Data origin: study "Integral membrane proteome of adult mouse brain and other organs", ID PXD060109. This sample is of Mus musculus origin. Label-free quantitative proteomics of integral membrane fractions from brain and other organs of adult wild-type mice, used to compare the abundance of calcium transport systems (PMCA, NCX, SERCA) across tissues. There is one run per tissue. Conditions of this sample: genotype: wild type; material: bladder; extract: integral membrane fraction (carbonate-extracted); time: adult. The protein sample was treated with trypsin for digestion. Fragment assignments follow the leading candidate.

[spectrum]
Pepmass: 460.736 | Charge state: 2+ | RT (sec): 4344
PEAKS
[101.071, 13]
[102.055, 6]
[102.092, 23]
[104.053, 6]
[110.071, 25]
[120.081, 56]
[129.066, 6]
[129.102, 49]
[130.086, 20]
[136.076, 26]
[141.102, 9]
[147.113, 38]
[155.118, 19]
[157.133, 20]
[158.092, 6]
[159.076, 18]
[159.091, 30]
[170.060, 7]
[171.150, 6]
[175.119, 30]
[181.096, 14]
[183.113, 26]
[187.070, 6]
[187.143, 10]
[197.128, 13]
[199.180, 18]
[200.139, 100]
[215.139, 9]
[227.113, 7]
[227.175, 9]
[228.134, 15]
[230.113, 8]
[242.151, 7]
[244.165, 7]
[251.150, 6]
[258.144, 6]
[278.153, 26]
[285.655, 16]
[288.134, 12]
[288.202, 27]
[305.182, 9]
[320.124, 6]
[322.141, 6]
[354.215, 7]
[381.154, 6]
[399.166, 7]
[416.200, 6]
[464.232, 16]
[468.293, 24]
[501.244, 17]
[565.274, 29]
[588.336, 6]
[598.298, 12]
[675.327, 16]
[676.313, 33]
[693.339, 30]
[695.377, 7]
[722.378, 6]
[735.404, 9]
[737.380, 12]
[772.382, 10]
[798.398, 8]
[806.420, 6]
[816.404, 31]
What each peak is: 101.071 imm Q, 104.053 imm M, 129.102 y1-H2O, 130.086 y1-NH3, 147.113 y1, 159.091 imm W, 200.139 a2, 228.134 b2, 278.153 y2, 464.232 y3, 565.274 y4, 675.327 y5-H2O, 676.313 y5-NH3, 693.339 y5, 806.420 y6
Call: NLQTWMK (high)
Elemental formula: C41H65N11O11S | Intensity explained: 40% | Bonds covered: 6 of 6